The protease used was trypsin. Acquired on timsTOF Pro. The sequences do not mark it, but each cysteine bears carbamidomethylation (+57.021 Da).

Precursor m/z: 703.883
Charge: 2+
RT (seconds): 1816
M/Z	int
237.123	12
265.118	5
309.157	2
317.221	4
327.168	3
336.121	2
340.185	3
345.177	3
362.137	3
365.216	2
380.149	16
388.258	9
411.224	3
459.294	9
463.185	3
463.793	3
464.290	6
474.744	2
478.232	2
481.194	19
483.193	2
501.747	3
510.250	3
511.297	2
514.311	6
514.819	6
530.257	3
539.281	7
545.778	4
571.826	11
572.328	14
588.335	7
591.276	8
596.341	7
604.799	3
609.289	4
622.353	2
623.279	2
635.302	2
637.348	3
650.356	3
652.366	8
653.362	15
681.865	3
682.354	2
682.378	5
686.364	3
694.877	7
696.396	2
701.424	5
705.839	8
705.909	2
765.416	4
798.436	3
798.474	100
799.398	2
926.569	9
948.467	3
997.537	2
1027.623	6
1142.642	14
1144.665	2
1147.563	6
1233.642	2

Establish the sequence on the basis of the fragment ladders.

With a charge of 2+, the precursor at m/z 703.883 amounts to 1405.751 Da as a neutral molecule.

y series, reading in from the C-terminus, initial value water plus a proton (19.018):
y ion 317.221: +298.203 = an unresolved gap
y ion 388.258: +71.037 = A
y ion 459.294: +71.036 = A
y ion 588.335: +129.041 = E
y ion 701.424: +113.089 = L/I
y ion 798.474: +97.050 = P
y ion 926.569: +128.095 = K
y ion 1027.623: +101.054 = T
y ion 1142.642: +115.019 = D
Subtracting the last y ion from MH+: 264.12 = tentatively T + Y, order unknown

The b series goes from the N-terminus, and its starting value is a proton (1.007):
b2 265.118: +264.111 = tentatively T + Y, order unknown
b3 380.149: +115.031 = D
b4 481.194: +101.045 = T
b5 609.289: +128.095 = K
b ion 948.467: +339.178 = an unresolved gap
b ion 1147.563: +199.096 = tentatively A + Q, order unknown
Last b -> MH+ - H2O (whole peptide): 241.19 = tentatively K + L/I, order unknown

From b 1147.563, y 317.221 and the neutral mass: 57.02 = G

These singly charged ions give only part of the sequence: [264.111]DTKPLEAAG[241.19]. Leu and Ile weigh the same, so both are written L.

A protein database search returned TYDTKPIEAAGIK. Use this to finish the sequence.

TY accounts for the 264.111 gap (calc. 264.111).
IK accounts for the 241.19 gap (calc. 241.179).
Peptide mass: 1405.745 Da (calculated).

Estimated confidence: 0.99
Explained peaks: 798.474 (y8) | 481.194 (b4) | 380.149 (b3) | 653.362 (y12(2+)) | 572.328 (y11(2+) M+1) | 1142.642 (y11) | 237.123 (a2) | 571.826 (y11(2+)) | 926.569 (y9) | 459.294 (y5) | 388.258 (y4) | 591.276 (b5-H2O) | 539.281 (internal PIEAAG) | 588.335 (y6) | 694.877 (p-H2O(2+)) | 1027.623 (y10) | 1147.563 (b11) | 514.311 (y10(2+)) | 701.424 (y7) | 265.118 (b2) | 609.289 (b5) | 545.778 (b10(2+)) | 317.221 (y3) | 948.467 (b8) | 345.177 (internal DTK) | 340.185 (internal PIE) | 362.137 (b3-H2O) | 327.168 (internal DTK-H2O) | 411.224 (internal PIEA) | 501.747 (b9-NH3(2+)) | 463.185 (b4-H2O) | 510.250 (b9(2+)) | 463.793 (y9(2+)) | 474.744 (b8(2+))